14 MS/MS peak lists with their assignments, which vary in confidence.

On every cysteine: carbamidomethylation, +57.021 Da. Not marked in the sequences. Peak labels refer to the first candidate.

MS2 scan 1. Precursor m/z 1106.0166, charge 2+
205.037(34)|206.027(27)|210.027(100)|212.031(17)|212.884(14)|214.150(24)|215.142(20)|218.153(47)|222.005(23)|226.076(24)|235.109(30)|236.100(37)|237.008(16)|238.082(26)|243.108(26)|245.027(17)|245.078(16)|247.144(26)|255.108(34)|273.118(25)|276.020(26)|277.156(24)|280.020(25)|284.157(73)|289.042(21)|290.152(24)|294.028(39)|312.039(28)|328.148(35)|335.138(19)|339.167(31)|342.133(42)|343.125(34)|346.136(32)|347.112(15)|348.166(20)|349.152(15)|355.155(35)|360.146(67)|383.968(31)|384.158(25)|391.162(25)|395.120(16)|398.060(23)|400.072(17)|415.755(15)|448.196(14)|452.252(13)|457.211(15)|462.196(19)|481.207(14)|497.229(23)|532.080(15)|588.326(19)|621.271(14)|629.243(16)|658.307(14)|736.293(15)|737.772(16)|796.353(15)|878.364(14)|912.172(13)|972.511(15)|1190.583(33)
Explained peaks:
- 290.152: y2
- 736.293: y6
- 1190.583: y10
- 273.118: b3
- 360.146: b4
- 621.271: b6
- 255.108: b3-18
- 343.125: b4-17
Assignment: NSASFNVDSVEILVMDEADR (prob. 0.90)
Molecular formula: C92H147N25O36S | Precursor error: +1.1 ppm | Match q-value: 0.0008

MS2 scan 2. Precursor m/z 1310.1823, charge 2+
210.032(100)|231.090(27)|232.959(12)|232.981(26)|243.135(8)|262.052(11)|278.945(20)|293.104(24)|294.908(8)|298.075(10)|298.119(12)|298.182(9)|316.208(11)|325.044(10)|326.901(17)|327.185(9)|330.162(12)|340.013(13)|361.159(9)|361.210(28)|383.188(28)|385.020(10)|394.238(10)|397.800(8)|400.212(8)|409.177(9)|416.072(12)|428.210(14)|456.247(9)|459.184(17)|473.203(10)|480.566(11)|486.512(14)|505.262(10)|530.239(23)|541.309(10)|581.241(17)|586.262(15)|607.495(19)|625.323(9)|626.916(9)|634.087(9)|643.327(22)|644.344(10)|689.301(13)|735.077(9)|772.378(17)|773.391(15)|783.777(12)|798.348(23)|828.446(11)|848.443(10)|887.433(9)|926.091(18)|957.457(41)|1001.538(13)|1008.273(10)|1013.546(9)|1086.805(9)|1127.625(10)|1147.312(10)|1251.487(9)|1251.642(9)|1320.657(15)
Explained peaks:
- 330.162: b3
- 530.239: b5
- 643.327: b6
- 772.378: b7
- 957.457: b9
- 243.135: y2-18
- 1320.657: y12-17
- 383.188: b4-18
- 625.323: b6-18
Assignment: ITDAELENAIIVSKPALGSCLYEL (prob. 0.60) / anything else (prob. 0.40)

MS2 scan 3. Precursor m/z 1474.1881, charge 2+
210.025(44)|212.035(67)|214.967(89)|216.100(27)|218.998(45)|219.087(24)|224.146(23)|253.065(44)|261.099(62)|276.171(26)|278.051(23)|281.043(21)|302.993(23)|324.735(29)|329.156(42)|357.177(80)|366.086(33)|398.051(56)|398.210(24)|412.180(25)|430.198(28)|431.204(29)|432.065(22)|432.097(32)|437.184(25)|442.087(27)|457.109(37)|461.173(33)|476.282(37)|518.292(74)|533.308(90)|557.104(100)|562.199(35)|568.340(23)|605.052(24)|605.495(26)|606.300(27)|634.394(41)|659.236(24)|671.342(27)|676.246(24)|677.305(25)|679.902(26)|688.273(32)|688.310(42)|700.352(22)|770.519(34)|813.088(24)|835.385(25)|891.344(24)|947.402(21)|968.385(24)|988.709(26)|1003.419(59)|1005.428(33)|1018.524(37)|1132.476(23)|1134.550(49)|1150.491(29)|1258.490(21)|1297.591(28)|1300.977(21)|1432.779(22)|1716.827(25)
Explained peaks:
- 276.171: y2
- 476.282: y4
- 533.308: y5
- 1018.524: y9
- 430.198: b4
- 688.273: b6
- 1003.419: b9
- 1150.491: b10
- 412.180: b4-18
- 1132.476: b10-18
Assignment: DVNTEESDLFSTVTLYDNEEIGSLTR (prob. 0.90)
Molecular formula: C125H195N31O51 | Precursor error: -0.1 ppm | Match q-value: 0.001

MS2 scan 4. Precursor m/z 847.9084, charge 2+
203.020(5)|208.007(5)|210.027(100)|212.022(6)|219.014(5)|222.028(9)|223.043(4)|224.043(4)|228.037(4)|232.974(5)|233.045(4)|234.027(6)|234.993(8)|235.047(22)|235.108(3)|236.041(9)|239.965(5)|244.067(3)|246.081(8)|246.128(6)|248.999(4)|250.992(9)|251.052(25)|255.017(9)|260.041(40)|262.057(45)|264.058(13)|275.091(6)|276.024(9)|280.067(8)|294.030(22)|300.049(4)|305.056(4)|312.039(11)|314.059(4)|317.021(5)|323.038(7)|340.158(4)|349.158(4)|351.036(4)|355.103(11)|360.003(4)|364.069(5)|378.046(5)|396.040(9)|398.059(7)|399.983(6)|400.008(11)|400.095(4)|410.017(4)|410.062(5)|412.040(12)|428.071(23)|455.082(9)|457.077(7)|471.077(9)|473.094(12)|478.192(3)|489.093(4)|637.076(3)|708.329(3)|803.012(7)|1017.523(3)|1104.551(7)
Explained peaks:
- 1017.523: y9
- 1104.551: y10
- 235.108: b2
- 478.192: b4
Assignment: AYNEISGLQGDQFPR (prob. 0.90)
Molecular formula: C74H111N21O25 | Precursor error: -2.2 ppm | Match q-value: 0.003

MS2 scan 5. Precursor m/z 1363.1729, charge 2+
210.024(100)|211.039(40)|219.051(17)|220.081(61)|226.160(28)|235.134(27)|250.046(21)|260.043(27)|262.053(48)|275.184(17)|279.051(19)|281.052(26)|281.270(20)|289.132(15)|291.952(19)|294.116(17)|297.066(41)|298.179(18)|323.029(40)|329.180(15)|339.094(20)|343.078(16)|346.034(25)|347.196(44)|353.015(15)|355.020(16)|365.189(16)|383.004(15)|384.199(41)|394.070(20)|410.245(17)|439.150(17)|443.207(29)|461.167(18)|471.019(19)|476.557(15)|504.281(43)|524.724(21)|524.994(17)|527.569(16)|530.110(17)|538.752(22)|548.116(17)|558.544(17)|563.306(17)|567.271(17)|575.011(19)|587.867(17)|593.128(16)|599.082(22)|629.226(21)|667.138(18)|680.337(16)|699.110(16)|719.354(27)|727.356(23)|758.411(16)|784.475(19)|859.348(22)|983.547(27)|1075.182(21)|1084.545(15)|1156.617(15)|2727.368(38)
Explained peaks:
- 504.281: y4
Assignment: IPGLCTVLETFDSDPQSTFIVTER (prob. 0.60) / anything else (prob. 0.40)

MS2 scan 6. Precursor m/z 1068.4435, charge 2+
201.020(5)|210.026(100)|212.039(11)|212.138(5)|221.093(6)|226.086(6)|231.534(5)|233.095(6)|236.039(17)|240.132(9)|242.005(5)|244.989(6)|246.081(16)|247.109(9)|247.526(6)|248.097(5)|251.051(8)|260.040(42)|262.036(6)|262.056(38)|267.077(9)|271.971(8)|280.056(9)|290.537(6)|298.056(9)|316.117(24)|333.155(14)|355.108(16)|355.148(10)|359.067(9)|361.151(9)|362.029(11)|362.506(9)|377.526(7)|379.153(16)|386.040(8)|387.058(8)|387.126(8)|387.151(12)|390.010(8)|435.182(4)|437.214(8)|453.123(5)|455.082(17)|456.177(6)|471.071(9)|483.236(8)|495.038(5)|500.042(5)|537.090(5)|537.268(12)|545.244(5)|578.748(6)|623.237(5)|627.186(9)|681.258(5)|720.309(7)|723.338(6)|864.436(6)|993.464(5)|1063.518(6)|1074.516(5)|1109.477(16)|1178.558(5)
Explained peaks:
- 437.214: y3
- 1063.518: y9
- 1178.558: y10
- 623.237: b5
- 720.309: y12-17^2+
- 247.109: b2-18
- 361.151: b3-18
Assignment: YTNEDGYDDAENAQLFDR (prob. 0.60) / anything else (prob. 0.40)

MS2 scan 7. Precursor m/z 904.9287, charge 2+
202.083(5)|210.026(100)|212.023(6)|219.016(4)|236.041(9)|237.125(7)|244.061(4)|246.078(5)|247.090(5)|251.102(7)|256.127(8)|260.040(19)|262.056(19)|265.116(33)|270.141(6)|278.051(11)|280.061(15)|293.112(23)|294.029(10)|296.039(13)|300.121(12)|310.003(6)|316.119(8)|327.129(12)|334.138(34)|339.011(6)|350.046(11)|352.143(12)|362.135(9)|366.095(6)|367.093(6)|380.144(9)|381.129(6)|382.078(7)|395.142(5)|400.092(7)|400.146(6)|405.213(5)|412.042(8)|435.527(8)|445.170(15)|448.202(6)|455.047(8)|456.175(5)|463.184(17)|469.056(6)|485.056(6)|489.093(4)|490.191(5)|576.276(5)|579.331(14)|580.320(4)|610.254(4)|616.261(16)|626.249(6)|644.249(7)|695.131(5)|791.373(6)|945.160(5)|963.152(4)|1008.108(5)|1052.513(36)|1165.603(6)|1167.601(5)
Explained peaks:
- 579.331: y5
- 1052.513: y9
- 1165.603: y10
- 293.112: b2
- 380.144: b3
- 644.249: b5
- 791.373: y7-17
- 362.135: b3-18
- 463.184: b4-18
- 626.249: b5-18
- 265.116: a2
- 352.143: a3
- 616.261: a5
- 327.129: int. PND
- 405.213: int. YAAV
- 490.191: int. PNDY
Assignment: YESTYIFPNDYAAVR (prob. 0.90)
Molecular formula: C84H117N19O26 | Precursor error: +0.6 ppm | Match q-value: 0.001

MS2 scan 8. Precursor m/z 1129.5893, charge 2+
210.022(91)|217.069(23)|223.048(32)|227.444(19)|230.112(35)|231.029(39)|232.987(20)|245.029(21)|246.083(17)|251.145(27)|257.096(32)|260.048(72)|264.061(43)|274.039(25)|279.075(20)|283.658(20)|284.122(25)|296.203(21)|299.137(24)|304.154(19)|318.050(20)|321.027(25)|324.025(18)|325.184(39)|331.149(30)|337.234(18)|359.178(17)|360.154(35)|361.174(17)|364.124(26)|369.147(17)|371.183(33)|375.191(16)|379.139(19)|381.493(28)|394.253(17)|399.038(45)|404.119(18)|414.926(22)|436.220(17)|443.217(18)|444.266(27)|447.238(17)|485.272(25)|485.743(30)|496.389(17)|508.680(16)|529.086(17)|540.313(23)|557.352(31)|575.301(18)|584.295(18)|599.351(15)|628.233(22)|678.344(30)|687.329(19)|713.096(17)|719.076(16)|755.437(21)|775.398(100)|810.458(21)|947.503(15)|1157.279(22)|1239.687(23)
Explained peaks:
- 678.344: y6
- 775.398: y7
- 325.184: b3
Assignment: IPNFLTIDPIPFDPPSFEAK (prob. 0.60) / anything else (prob. 0.40)

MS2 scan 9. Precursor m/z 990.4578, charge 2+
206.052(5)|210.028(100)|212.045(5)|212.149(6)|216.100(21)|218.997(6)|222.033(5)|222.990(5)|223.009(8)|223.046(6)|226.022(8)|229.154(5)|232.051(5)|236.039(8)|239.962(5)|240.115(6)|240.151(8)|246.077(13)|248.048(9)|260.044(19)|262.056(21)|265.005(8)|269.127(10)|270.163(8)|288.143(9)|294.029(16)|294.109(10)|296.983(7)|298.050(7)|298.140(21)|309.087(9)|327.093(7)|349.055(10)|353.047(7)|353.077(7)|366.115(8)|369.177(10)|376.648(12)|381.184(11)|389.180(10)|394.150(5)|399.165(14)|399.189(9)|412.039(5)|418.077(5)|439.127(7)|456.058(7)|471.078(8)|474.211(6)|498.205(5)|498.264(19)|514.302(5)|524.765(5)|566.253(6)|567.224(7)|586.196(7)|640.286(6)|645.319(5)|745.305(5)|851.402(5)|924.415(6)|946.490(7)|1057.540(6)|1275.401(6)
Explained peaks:
- 498.264: y4
- 645.319: y5
- 216.100: b2
- 269.127: b3-18
- 566.253: b6-18
Assignment: QSAPAETVICDYFYTSK (prob. 0.60) / anything else (prob. 0.40)

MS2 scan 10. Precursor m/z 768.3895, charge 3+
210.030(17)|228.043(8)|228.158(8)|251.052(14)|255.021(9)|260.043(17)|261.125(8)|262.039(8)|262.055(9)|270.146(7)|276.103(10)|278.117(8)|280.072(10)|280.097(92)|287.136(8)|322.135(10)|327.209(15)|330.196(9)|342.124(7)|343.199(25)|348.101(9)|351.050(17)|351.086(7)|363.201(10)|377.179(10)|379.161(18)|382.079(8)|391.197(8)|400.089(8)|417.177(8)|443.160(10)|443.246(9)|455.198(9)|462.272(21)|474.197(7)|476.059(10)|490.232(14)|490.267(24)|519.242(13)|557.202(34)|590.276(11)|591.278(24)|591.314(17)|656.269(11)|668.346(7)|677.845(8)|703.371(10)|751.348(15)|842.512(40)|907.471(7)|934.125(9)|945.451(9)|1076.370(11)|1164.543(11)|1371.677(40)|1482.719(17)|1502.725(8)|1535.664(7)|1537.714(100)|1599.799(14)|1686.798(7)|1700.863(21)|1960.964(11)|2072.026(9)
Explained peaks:
- 519.242: y4
- 590.276: y5
- 703.371: y6
- 945.451: y8
- 1371.677: y12
- 1599.799: y14
- 1700.863: y15
- 907.471: y16^2+
- 1960.964: y17
- 343.199: b3
- 490.232: b4
- 677.845: y12-17^2+
- 1482.719: y13-18
- 2072.026: y18-17
Assignment: TLQM(ox)LTVEPSKNNQIANEEK (prob. 0.90)
Molecular formula: C96H163N27O36S | Precursor error: -0.3 ppm | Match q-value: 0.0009

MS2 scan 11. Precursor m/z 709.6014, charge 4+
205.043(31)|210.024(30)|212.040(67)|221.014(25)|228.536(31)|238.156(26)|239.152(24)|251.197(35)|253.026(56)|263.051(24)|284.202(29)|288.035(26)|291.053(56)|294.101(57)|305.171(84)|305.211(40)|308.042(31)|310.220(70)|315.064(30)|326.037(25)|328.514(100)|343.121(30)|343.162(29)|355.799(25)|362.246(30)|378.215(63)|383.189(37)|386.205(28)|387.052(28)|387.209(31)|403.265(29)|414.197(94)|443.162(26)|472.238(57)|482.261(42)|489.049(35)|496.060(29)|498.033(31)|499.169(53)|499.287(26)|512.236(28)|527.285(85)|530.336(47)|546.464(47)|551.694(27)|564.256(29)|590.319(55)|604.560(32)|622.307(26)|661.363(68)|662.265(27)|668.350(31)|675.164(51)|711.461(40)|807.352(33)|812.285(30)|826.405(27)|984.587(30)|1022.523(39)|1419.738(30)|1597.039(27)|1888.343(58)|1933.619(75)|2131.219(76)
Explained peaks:
- 590.319: y6
- 661.363: y7
- 414.197: b5
- 527.285: b6
- 386.205: a5
- 499.287: a6
Assignment: AGGDLIPWLISQQFQDEEFASLSGAR (prob. 0.60) / anything else (prob. 0.40)

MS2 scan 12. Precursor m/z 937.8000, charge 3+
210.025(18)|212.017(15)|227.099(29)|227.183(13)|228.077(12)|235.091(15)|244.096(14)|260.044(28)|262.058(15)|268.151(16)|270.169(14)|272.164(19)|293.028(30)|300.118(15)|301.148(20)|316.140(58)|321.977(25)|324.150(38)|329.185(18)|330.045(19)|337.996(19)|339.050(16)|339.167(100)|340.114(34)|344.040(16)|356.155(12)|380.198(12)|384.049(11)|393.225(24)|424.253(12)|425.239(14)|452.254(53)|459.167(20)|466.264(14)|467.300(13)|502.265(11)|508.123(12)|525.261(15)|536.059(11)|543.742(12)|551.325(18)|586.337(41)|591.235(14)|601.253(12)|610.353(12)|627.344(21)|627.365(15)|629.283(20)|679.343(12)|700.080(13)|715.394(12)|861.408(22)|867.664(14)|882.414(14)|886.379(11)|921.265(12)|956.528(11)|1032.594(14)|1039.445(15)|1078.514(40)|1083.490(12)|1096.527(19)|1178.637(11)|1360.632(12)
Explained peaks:
- 861.408: y6
- 1360.632: y11
- 525.261: b5
- 1096.527: b10
- 1078.514: b10-18
Assignment: QGLPEIQDSQLLESLNNAYQEFFK (prob. 0.60) / anything else (prob. 0.40)

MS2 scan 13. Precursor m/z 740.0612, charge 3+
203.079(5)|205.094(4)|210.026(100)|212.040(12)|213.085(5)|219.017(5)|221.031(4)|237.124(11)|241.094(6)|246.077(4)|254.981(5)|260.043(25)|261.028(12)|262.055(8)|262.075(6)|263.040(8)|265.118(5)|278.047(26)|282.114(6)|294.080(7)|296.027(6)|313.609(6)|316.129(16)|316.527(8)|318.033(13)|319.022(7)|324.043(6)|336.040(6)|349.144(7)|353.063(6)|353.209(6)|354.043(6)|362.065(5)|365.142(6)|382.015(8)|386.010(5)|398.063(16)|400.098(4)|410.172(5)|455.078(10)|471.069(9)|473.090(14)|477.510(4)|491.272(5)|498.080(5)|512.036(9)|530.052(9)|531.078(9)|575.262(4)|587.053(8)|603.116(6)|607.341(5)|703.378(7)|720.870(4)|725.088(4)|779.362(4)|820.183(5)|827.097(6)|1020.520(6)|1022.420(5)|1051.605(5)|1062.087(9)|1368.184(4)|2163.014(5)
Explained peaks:
- 703.378: y6
Assignment: DAPLNLSSTNIYLLNQTVNK (prob. 0.60) / anything else (prob. 0.40)

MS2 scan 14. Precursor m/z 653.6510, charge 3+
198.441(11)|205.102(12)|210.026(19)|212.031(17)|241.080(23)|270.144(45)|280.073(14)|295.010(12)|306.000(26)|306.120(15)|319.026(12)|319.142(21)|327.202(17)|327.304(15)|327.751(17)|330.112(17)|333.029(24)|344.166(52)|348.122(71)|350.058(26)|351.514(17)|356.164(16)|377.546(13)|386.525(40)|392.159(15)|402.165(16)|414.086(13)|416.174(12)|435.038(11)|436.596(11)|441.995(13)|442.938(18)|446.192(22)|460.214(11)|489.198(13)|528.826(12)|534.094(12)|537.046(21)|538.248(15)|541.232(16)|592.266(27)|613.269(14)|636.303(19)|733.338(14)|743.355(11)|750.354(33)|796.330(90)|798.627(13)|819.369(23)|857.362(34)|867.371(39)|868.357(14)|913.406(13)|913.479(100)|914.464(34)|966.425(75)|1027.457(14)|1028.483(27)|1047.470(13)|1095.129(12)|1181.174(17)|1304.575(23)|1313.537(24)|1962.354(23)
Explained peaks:
- 913.479: y9
- 270.144: b3-18
- 1028.483: b10-18
Assignment: TSVSEAQNTQPQVANADAK (prob. 0.60) / anything else (prob. 0.40)

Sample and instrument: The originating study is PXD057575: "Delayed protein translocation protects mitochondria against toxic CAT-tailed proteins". Source species: Saccharomyces cerevisiae. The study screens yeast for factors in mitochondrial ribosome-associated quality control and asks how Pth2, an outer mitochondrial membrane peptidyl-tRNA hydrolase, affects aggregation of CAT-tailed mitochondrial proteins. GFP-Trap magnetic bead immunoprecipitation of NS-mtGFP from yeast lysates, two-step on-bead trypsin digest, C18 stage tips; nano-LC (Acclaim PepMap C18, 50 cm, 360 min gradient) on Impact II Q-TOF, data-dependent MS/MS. The peptides result from digestion with trypsin. The instrument was impact II. These are deconvoluted peaks, so an ion of higher charge, the precursor included, can appear at its 1+ m/z.